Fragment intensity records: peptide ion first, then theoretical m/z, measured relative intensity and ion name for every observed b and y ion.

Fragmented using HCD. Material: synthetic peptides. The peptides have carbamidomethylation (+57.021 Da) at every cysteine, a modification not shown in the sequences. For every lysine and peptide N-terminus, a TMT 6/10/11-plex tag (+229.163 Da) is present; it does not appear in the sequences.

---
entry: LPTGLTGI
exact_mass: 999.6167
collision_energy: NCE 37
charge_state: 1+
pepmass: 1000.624
mzs: [343.254,598.376,658.377,290.171,541.355,711.460,440.307,812.508,132.102,189.123,869.529,561.324]
intensities: [100,20,11,9,9,9,6,4,2,2,2,1]
ion: ["b1","b4","y7","y3","b3","b5","b2","b6","y1","y2","b7","y6"]

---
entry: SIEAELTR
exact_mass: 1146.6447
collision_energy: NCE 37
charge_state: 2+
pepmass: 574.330
mzs: [759.409,175.119,559.329,630.366,389.251,589.330,317.202,872.493,973.540,430.286,831.457,718.373,276.167,518.293]
intensities: [100,73,52,46,32,30,25,25,21,16,14,12,6,4]
ion: ["b5","y1","b3","b4","y3","y5","b1","b6","b7","b2","y7","y6","y2","y4"]

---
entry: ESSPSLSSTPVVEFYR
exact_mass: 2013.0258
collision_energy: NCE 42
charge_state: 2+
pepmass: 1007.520
mzs: [359.213,175.119,446.245,533.277,485.251,717.362,909.483,830.446,338.182,917.478,614.293,1184.595,1105.557,713.362,1481.763,1004.510,812.430,1097.563,1010.531,1297.679,630.330,1655.828,1384.711,1568.796]
intensities: [100,82,71,61,53,43,24,23,17,14,12,11,10,9,9,7,6,5,4,4,3,3,2,2]
ion: ["b1","y1","b2","b3","y3","b5","y7","b6","y2","b7","y4","y10","b9","y5","y13","b8","y6","y9","y8","y11","b4","y15","y12","y14"]

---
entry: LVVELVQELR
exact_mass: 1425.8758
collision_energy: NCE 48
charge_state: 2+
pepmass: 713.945
mzs: [670.434,343.254,175.119,288.203,442.323,541.391,783.518,757.457,882.586,1084.636,417.246,545.304,985.568,644.373,886.499,1010.645]
intensities: [100,86,74,69,61,42,37,14,9,8,7,7,7,6,5,1]
ion: ["b4","b1","y1","y2","b2","b3","b5","y6","b6","y9","y3","y4","y8","y5","y7","b7"]

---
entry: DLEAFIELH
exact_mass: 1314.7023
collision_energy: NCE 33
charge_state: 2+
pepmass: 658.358
mzs: [156.077,658.356,1047.556,805.429,918.513,269.161,1160.640,587.324,398.203,345.197,458.281,511.287]
intensities: [100,79,76,69,31,29,19,14,7,6,2,1]
ion: ["y1","y5","b7","b5","b6","y2","b8","b3","y3","b1","b2","y4"]

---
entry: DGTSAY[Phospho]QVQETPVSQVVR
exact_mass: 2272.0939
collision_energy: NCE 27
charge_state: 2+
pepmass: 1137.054
mzs: [345.197,784.468,885.515,175.119,1142.616,1131.492,1388.593,588.346,503.266,1014.558,1928.911,590.298,661.335,1259.551,1489.641,1032.424,1369.743,274.187,373.256,1241.685,1612.773,1683.810,1685.762,1770.842,501.314,402.219]
intensities: [100,82,58,47,40,39,32,30,29,25,23,21,21,19,19,17,14,11,10,10,10,10,10,10,9,7]
ion: ["b1","y7","y8","y1","y10","b8","b10","y5","b3","y9","y17","b4","b5","b9","b11","b7","y12","y2","y3","y11","y13","y14","b13","y15","y4","b2"]

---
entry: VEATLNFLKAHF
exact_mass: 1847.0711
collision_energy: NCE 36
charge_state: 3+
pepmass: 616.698
mzs: [737.955,773.474,630.366,857.493,303.145,743.450,731.440,529.318,844.524,374.182,1004.561,458.281,329.239,422.766,496.300,991.593,553.321,1105.636,1117.646,366.224]
intensities: [100,83,76,53,51,36,32,26,19,18,16,14,11,10,8,8,6,6,6,5]
ion: ["b9++","b10++","b4","b6","y2","b5","y4","b3","y5","y3","b7","b2","b1","y5++","y6++","y6","y7++","y7","b8","y4++"]

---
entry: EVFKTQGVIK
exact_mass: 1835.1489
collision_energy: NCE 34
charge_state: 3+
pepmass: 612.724
mzs: [674.405,645.450,596.361,376.276,739.479,359.213,489.360,730.948,624.871,689.945,481.807,532.331,616.411,458.281,874.556,773.508,588.428,605.350]
intensities: [100,92,88,82,75,73,73,71,67,67,59,55,51,41,33,24,20,20]
ion: ["b8++","y4","b6++","y1","y9++","b1","y2","b9++","b7++","y8++","b4++","b5++","y7++","b2","y6","y5","y3","b3"]

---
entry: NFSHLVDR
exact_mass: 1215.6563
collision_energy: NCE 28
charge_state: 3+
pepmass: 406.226
mzs: [502.298,389.214,578.314,358.190,175.119,491.282,320.182,414.732,639.357,715.372,521.780,290.146,464.266,363.698,726.389,251.653,437.233]
intensities: [100,84,79,69,36,33,31,18,18,15,10,9,4,3,3,2,2]
ion: ["y4","y3","b3","b4++","y1","b2","y5++","b5++","y5","b4","b7++","y2","b6++","y6++","y6","y4++","y7++"]